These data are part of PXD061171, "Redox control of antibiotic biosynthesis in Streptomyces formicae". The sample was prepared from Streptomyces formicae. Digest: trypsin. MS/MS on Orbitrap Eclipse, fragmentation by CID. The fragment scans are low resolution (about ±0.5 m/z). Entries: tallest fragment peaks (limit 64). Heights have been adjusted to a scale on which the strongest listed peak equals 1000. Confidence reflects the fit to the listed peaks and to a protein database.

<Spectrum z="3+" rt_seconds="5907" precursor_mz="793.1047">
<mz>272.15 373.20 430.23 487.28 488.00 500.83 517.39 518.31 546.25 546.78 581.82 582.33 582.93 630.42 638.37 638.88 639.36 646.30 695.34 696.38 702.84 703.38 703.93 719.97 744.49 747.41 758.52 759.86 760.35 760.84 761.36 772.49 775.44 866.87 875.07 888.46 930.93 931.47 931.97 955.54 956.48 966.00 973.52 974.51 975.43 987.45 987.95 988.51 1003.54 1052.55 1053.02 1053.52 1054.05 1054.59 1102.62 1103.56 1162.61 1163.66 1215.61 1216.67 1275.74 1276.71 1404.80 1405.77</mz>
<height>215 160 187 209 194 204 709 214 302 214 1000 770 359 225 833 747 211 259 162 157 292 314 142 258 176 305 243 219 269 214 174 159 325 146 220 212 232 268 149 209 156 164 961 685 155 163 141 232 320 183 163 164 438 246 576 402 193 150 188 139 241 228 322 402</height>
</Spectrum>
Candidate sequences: {"[TMTpro]-LVPGFC[Carbamidomethyl]LAIEPM[Oxidation]VSLGTPR": 0.90}
Calculated monoisotopic mass: 2376.2870 Da | Precursor error: +2.2 ppm | Backbone bonds with an ion: 8 of 18 | Protein: Methionine aminopeptidase (map, A0A291QEH5) | Residues: 202-220 | Protein's organism: Streptomyces formicae | Measured neutral mass: 2376.292 Da | Order not fixed by the main ion series: L1-V2, P3-A8, P11-V13, S14-L15, P18-R19
Peak assignments:
  973.52 y9
  638.37 b9(2+)
  517.39 b2
  1102.62 y10
  1054.05 b17(2+)
  1103.56 y10 M+1
  1404.80 b10
  1003.54 b16(2+)
  703.38 b10(2+)
  1275.74 b9
  930.93 y17(2+)
  1276.71 b9 M+1
  630.42 y6
  272.15 y2
  518.31 b2 M+1
  487.28 y9(2+)
  1162.61 b8
  1215.61 y11
  430.23 y4
  373.20 y3
  1163.66 b8 M+1
  1216.67 y11 M+1